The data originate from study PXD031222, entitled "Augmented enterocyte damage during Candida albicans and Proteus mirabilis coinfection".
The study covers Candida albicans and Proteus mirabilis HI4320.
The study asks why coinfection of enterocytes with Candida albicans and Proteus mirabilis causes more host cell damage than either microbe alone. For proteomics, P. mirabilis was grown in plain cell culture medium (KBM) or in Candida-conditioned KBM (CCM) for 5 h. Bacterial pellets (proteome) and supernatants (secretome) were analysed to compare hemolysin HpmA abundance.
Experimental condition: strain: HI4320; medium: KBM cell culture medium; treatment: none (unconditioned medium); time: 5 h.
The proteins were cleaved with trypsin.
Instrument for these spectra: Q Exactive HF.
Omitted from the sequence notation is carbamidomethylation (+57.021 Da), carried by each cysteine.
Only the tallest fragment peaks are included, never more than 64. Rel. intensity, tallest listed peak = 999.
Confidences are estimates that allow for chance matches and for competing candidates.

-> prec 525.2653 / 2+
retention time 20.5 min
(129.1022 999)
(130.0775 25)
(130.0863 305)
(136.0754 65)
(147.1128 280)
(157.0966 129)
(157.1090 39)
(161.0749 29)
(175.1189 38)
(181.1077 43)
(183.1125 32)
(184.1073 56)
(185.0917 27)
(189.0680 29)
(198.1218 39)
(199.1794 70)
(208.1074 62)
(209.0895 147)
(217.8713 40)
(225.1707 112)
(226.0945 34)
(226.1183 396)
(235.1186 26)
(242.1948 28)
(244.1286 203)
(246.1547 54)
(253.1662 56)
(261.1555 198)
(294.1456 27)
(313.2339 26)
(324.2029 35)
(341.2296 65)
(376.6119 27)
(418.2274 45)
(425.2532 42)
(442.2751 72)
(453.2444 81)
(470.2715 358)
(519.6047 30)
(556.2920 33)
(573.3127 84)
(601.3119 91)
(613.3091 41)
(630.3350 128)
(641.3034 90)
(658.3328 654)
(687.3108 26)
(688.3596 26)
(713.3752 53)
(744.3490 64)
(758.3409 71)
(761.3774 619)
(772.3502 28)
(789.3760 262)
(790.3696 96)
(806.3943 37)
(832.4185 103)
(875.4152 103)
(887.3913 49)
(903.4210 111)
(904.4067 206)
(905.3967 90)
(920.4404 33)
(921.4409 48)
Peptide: RLAEMGMNK (secure, 99%)
PTMs: none
Theoretical neutral mass: 1048.5158 Da
Precursor mass error: +0.3 ppm
Bond coverage: 6 of 8
Protein's organism: Proteus mirabilis
Peak labels: {"147.1128": "y1 +K", "261.1555": "y2 +N", "341.2296": "b3 +RLA", "470.2715": "b4 +E", "601.3119": "b5 +M", "658.3328": "b6 +G", "789.3760": "b7 +M", "903.4210": "b8 +N", "129.1022": "y1-H2O", "130.0863": "y1-NH3", "244.1286": "y2-NH3", "875.4152": "y8-H2O", "253.1662": "b2-NH3", "324.2029": "b3-NH3", "453.2444": "b4-NH3", "641.3034": "b6-NH3", "772.3502": "b7-NH3", "242.1948": "a2", "313.2339": "a3", "442.2751": "a4", "630.3350": "a6", "761.3774": "a7"}